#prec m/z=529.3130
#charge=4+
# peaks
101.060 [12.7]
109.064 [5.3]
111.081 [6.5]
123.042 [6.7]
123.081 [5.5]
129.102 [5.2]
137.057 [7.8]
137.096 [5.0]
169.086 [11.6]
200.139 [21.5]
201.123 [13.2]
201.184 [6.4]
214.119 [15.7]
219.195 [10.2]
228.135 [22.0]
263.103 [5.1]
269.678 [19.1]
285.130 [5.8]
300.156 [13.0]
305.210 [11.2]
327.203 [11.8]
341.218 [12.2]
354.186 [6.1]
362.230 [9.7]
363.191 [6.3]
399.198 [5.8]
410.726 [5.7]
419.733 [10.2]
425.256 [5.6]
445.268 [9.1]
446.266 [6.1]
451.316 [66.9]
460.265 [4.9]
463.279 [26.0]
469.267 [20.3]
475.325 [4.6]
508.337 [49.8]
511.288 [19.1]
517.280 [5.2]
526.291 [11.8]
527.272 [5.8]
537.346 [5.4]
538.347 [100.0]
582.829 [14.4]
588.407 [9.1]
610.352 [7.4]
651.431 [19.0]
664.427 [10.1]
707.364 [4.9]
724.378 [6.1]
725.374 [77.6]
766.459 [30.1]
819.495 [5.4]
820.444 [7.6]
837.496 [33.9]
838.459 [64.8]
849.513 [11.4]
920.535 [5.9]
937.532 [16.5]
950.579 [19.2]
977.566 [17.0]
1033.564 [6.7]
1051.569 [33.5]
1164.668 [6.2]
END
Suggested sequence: (itraq8)-GTFDLVNILADLSK(itraq8)
ID confidence: 0.99
Matched intensity: 66%
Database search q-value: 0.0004
Protein's organism: Phaeodactylum tricornutum
Neutral mass: 2113.223 Da
Order not fixed by the main ion series: none
Matched peaks: 451.316 = y(1); 538.347 = y(2); 269.678 = y(2)^2; 651.431 = y(3); 766.459 = y(4); 837.496 = y(5); 950.579 = y(6); 362.230 = b(1); 463.279 = b(2); 610.352 = b(3); 725.374 = b(4); 838.459 = b(5); 937.532 = b(6); 1051.569 = b(7); 445.268 = b(2)-H2O; 707.364 = b(4)-H2O; 820.444 = b(5)-H2O; 1033.564 = b(7)-H2O; 200.139 = NI-CO internal; 201.123 = LS internal; 214.119 = VN internal; 228.135 = NI internal; 263.103 = FD internal; 300.156 = LAD internal; 327.203 = LVN internal; 341.218 = NIL internal; 305.210 = intact tag

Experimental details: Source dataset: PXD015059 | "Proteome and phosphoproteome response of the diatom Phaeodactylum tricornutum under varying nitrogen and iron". Sample source (organism): Phaeodactylum tricornutum. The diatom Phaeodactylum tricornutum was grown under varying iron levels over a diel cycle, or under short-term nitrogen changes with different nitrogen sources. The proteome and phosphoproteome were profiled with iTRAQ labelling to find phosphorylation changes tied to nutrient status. Enzyme used for proteolysis: trypsin. These spectra were measured on LTQ Orbitrap Velos.